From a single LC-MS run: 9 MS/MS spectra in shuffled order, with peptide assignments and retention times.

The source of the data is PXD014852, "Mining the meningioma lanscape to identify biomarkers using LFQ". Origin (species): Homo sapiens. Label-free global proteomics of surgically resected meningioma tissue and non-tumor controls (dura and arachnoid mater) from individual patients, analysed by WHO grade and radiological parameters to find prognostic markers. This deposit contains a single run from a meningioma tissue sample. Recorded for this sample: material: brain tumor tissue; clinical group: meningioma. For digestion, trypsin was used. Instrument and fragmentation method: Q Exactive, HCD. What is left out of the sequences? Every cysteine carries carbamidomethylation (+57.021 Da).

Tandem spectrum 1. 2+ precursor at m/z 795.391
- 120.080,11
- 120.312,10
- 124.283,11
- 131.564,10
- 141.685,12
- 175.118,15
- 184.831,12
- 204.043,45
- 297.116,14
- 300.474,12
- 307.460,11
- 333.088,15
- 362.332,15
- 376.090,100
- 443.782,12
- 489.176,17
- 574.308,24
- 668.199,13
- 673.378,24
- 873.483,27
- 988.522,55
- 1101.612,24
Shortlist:
1) (+43.01)-CDGLIDSLVHYVR [probable, 90%]
Marked peaks:
m/z 376.090: b3
m/z 988.522: y8
m/z 204.043: b1
m/z 873.483: y7
m/z 1101.612: y9
m/z 673.378: y5
m/z 574.308: y4
m/z 489.176: b4
m/z 175.118: y1
tR = 172.6 min

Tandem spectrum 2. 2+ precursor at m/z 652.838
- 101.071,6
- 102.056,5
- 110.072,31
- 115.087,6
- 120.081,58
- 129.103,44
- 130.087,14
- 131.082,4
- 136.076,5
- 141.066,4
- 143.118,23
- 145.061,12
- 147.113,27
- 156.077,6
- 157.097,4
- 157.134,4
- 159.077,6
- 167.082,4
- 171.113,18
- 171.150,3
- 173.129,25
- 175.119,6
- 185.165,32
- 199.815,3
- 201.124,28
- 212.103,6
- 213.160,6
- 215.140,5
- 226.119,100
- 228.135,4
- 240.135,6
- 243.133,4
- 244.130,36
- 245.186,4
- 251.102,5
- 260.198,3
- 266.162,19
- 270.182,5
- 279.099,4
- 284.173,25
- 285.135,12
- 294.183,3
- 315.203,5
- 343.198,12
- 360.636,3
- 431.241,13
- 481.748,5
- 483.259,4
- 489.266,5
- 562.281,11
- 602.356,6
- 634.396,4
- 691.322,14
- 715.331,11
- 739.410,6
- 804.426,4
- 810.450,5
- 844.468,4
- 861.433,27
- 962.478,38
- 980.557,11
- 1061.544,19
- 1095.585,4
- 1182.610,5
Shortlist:
1) (+43.01)-TVVTGIEMFHK [probable, 90%]
Marked peaks:
m/z 226.119: b2-H2O
m/z 120.081: imm(F)
m/z 129.103: y1-H2O
m/z 962.478: y8
m/z 244.130: b2
m/z 110.072: imm(H)
m/z 201.124: int(VT)
m/z 861.433: y7
m/z 147.113: y1
m/z 173.129: int(VT-CO)
m/z 284.173: y2
m/z 143.118: int(GI-CO)
m/z 1061.544: y9
m/z 266.162: y2-H2O
m/z 171.113: int(GI)
m/z 691.322: y5
m/z 130.087: y1-NH3
m/z 431.241: y3
m/z 145.061: b1
m/z 343.198: b3
m/z 285.135: int(FH)
m/z 562.281: y4
m/z 159.077: int(TG)
m/z 315.203: a3
m/z 481.748: y8^2
m/z 102.056: imm(E)
m/z 215.140: int(IE-CO)
m/z 141.066: int(TG-H2O)
m/z 243.133: int(IE)
m/z 483.259: b5-H2O
m/z 131.082: int(TG-CO)
tR = 112.5 min

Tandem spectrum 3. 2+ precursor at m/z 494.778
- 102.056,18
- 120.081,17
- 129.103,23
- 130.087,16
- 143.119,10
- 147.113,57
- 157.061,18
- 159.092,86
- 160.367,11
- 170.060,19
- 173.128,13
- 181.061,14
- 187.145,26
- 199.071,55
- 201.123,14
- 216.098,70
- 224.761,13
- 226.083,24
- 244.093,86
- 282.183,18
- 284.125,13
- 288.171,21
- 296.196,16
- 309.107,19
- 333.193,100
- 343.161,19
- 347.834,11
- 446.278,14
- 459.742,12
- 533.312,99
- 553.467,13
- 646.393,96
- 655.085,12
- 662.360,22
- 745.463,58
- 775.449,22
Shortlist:
1) NEVISLWK [secure, 99%]
Marked peaks:
m/z 333.193: y2
m/z 533.312: y4
m/z 646.393: y5
m/z 244.093: b2
m/z 159.092: imm(W)
m/z 216.098: a2
m/z 745.463: y6
m/z 147.113: y1
m/z 226.083: b2-H2O
m/z 129.103: y1-H2O
m/z 343.161: b3
m/z 102.056: imm(E)
m/z 130.087: y1-NH3
m/z 201.123: int(IS)
m/z 446.278: y3
m/z 173.128: int(IS-CO)
tR = 81.4 min

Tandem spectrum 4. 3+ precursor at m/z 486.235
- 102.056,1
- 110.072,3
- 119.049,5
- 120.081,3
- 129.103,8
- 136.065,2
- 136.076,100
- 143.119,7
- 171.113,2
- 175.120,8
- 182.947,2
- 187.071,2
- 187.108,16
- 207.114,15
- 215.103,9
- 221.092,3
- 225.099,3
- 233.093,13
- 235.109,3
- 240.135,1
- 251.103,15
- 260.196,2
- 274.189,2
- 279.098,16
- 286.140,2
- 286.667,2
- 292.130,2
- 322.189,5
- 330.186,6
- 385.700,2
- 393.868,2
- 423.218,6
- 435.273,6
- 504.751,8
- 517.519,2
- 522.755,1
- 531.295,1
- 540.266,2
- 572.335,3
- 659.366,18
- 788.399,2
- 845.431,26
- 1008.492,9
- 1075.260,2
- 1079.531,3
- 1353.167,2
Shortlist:
1) YDVAYGESHLFR [secure, 99%]
Marked peaks:
m/z 136.076: imm(Y)
m/z 845.431: y7
m/z 659.366: y5
m/z 279.098: b2
m/z 187.108: int(DV-CO)
m/z 251.103: a2
m/z 207.114: int(AY-CO)
m/z 215.103: int(DV)
m/z 1008.492: y8
m/z 175.120: y1
m/z 504.751: y8^2
m/z 143.119: int(VA-CO)
m/z 435.273: y3
m/z 423.218: y7^2
m/z 330.186: y5^2
m/z 322.189: y2
m/z 235.109: int(AY)
m/z 1079.531: y9
m/z 221.092: int(YG)
m/z 120.081: imm(F)
m/z 572.335: y4
m/z 110.072: imm(H)
m/z 225.099: int(SH)
m/z 286.140: int(DVA)
m/z 540.266: y9^2
m/z 171.113: int(VA)
m/z 286.667: y4^2
m/z 187.071: int(GE)
m/z 292.130: int(AYG)
m/z 385.700: y6-H2O^2
m/z 102.056: imm(E)
tR = 60.4 min

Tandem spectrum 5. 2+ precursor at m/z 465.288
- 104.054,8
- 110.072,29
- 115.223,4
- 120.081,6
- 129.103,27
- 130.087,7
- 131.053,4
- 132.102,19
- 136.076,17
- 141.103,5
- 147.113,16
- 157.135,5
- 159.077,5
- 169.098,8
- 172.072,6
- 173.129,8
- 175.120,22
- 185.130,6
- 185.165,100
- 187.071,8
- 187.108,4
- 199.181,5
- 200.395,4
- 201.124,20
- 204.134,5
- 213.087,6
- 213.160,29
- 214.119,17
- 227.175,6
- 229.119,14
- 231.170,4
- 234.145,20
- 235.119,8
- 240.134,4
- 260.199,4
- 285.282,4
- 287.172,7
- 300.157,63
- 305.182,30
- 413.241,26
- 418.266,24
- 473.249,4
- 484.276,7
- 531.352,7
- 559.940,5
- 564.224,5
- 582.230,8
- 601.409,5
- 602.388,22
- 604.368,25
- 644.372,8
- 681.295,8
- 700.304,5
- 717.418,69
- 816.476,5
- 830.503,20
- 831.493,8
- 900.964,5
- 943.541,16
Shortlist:
1) VLDALLASK [secure, 99%]
Marked peaks:
m/z 185.165: a2
m/z 717.418: y7
m/z 300.157: int(LDA)
m/z 305.182: y3
m/z 213.160: b2
m/z 129.103: y1-H2O
m/z 413.241: int(LDAL)
m/z 418.266: y4
m/z 602.388: y6
m/z 201.124: y4-NH3^2
m/z 234.145: y2
m/z 830.503: y8
m/z 147.113: y1
m/z 229.119: int(LD)
m/z 187.071: int(DA)
m/z 531.352: y5
m/z 130.087: y1-NH3
m/z 287.172: y3-H2O
m/z 185.130: int(AL)
m/z 227.175: int(LL)
m/z 157.135: int(AL-CO)
m/z 199.181: int(LL-CO)
m/z 159.077: int(AS)
tR = 58.9 min

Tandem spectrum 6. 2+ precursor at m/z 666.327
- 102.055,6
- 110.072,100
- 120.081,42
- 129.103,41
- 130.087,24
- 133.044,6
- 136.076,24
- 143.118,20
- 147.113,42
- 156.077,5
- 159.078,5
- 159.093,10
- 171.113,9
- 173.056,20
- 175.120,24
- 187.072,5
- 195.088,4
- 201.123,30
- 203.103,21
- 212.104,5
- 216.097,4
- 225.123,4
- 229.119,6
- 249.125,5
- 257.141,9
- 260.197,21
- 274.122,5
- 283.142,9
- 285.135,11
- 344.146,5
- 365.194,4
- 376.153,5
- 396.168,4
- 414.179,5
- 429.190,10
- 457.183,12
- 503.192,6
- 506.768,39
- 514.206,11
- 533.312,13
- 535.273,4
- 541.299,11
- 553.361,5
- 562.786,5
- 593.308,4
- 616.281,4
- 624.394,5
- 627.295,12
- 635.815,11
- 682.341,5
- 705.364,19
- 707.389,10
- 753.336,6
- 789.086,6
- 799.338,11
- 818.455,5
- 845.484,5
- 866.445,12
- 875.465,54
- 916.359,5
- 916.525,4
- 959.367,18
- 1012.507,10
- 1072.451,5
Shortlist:
1) (+43.01)-EFHGLGDCIIK [probable, 90%]
Marked peaks:
m/z 110.072: imm(H)
m/z 875.465: y8
m/z 147.113: y1
m/z 120.081: imm(F)
m/z 129.103: y1-H2O
m/z 506.768: y9^2
m/z 130.087: y1-NH3
m/z 260.197: y2
m/z 143.118: int(GL-CO)
m/z 173.056: b1
m/z 705.364: y6
m/z 959.367: b8
m/z 533.312: y4
m/z 457.183: b3
m/z 627.295: b5
m/z 799.338: b7
m/z 514.206: b4
m/z 285.135: int(FH)
m/z 429.190: a3
m/z 257.141: int(FH-CO)
m/z 171.113: int(GL)
m/z 133.044: imm(C(cam))
m/z 102.055: imm(E)
m/z 274.122: int(CI)
m/z 1072.451: b9
m/z 818.455: y7
m/z 195.088: int(HG)
m/z 365.194: int(HGLG)
tR = 97.3 min

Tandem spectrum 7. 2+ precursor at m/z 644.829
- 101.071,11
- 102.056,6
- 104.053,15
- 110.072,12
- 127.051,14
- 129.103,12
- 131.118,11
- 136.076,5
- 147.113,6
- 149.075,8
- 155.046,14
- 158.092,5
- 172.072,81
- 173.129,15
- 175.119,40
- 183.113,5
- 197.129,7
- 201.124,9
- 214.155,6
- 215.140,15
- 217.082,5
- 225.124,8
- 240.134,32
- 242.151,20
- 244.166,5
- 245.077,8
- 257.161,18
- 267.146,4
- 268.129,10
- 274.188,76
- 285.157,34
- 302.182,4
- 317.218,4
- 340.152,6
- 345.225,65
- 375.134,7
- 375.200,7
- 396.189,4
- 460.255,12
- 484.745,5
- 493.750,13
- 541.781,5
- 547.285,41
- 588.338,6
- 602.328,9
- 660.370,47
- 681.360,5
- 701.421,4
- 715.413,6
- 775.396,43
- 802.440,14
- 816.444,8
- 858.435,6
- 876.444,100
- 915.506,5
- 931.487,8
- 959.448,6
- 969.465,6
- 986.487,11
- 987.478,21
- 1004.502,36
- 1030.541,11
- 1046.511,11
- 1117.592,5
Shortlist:
1) GNLQTDLSDGLR [secure, 99%]
Marked peaks:
m/z 876.444: y8
m/z 172.072: b2
m/z 345.225: y3
m/z 660.370: y6
m/z 775.396: y7
m/z 547.285: y5
m/z 175.119: y1
m/z 1004.502: y9
m/z 285.157: b3
m/z 987.478: y9-NH3
m/z 242.151: int(LQ)
m/z 257.161: a3
m/z 173.129: int(LS-CO)
m/z 155.046: b2-NH3
m/z 493.750: y9-H2O^2
m/z 460.255: y4
m/z 986.487: y9-H2O
m/z 101.071: imm(Q)
m/z 268.129: b3-NH3
m/z 201.124: int(LS)
m/z 858.435: y8-H2O
m/z 214.155: int(LQ-CO)
m/z 183.113: int(LS-H2O)
m/z 217.082: int(TD)
m/z 158.092: y1-NH3
m/z 1117.592: y10
m/z 396.189: b4-NH3
m/z 267.146: b3-H2O
tR = 59.2 min

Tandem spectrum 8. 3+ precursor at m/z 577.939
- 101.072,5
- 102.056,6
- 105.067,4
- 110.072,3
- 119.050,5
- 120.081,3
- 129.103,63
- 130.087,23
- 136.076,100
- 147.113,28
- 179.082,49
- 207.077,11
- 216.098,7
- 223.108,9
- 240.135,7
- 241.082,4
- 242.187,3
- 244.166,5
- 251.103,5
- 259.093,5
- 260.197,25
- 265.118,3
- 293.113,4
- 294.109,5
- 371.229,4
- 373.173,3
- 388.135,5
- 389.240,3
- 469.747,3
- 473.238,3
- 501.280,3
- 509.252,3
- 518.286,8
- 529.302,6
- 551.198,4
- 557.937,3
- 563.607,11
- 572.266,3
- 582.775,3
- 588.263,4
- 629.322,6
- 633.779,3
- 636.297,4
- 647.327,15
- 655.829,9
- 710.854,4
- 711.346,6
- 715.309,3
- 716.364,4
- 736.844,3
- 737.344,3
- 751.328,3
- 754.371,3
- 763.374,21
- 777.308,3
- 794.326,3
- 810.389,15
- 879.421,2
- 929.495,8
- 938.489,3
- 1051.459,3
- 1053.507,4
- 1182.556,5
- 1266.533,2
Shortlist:
1) (+43.01)-YSQKEDKYEEEIK [probable, 90%]
Marked peaks:
m/z 136.076: imm(Y)
m/z 129.103: y1-H2O
m/z 179.082: a1
m/z 147.113: y1
m/z 260.197: y2
m/z 130.087: y1-NH3
m/z 763.374: y12^2
m/z 647.327: y5
m/z 810.389: y6
m/z 207.077: b1
m/z 655.829: y10^2
m/z 518.286: y4
m/z 216.098: int(SQ)
m/z 711.346: y11-NH3^2
m/z 102.056: imm(E)
m/z 629.322: y5-H2O
m/z 294.109: b2
m/z 259.093: int(EE)
m/z 101.072: imm(Q)
m/z 388.135: int(EEE)
m/z 1182.556: y9
m/z 293.113: int(YE)
m/z 710.854: y11-H2O^2
m/z 1053.507: y8
m/z 241.082: int(EE-H2O)
m/z 551.198: int(YEEE)
m/z 371.229: y3-H2O
m/z 754.371: y12-H2O^2
m/z 794.326: b6
m/z 473.238: int(SQKE)
m/z 938.489: y7
m/z 242.187: y2-H2O
m/z 373.173: int(KED)
m/z 572.266: precursor-NH3^3
m/z 265.118: int(YE-CO)
m/z 509.252: y12^3
m/z 582.775: y9-H2O^2
m/z 469.747: y7^2
m/z 389.240: y3
m/z 777.308: b6-NH3
tR = 29.1 min

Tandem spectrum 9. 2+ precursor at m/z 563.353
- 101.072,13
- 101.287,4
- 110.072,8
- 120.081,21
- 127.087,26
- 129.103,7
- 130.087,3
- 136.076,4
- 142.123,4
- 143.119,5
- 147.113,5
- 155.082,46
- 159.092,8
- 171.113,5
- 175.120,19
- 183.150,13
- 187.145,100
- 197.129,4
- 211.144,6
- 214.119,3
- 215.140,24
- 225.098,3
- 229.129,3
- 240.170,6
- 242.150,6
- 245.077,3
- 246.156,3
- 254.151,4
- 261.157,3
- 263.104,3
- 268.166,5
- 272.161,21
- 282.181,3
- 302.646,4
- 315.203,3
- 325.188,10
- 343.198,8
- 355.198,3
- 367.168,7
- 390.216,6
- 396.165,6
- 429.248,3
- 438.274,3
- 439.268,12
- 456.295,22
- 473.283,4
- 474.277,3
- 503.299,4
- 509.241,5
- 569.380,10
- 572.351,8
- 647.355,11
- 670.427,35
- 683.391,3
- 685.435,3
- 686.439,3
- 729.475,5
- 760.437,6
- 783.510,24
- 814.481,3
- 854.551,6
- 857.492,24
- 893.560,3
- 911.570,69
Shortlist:
1) TLGALTLPLAR [secure, 99%]
Marked peaks:
m/z 187.145: a2
m/z 911.570: y9
m/z 215.140: b2
m/z 783.510: y7
m/z 456.295: y4
m/z 272.161: b3
m/z 175.120: y1
m/z 183.150: int(LP-CO)
m/z 439.268: y4-NH3
m/z 569.380: y5
m/z 325.188: b4-H2O
m/z 343.198: b4
m/z 211.144: int(LP)
m/z 854.551: y8
m/z 242.150: int(LGA)
m/z 171.113: int(LG)
m/z 143.119: int(LG-CO)
m/z 254.151: b3-H2O
m/z 197.129: b2-H2O
m/z 438.274: b5-H2O
m/z 246.156: y2
m/z 315.203: a4
m/z 893.560: y9-H2O
m/z 282.181: int(PLA)
m/z 229.129: y2-NH3
tR = 112.3 min